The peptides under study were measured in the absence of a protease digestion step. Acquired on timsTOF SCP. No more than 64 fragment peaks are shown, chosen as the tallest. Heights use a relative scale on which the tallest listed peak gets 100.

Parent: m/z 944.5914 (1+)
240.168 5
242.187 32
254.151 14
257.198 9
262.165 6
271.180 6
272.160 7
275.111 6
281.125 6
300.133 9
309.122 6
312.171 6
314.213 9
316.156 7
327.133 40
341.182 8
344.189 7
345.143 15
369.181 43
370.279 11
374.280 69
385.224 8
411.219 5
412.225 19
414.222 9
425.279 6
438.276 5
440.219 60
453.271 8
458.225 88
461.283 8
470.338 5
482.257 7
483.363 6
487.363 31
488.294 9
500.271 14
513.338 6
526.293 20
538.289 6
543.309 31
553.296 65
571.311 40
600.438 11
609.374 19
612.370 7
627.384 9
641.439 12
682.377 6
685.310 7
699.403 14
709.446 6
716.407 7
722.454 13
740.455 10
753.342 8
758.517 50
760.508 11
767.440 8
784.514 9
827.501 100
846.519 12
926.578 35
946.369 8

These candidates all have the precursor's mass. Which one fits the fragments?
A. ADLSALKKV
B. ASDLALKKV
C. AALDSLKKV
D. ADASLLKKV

Result: D, ADASLLKKV. The b and y ions that match come to 7 for A, 6 for B, 6 for C and 9 for D.

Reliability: 99%
Fragment annotation:
374.28 → y_3 +KKV
487.36 → y_4 +L
600.44 → y_5 +L
758.52 → y_7 +AS
345.14 → b_4
458.23 → b_5 +L
571.31 → b_6 +L
699.40 → b_7 +K
827.50 → b_8 +K
470.34 → y_4-NH3
327.13 → b_4-H2O
440.22 → b_5-H2O
553.30 → b_6-H2O
682.38 → b_7-NH3
543.31 → a_6
926.58 → precursor-H2O
242.19 → internal LK
254.15 → internal ASL-H2O
257.20 → internal KK
272.16 → internal ASL
314.21 → internal SLL
370.28 → internal LKK
483.36 → internal LLKK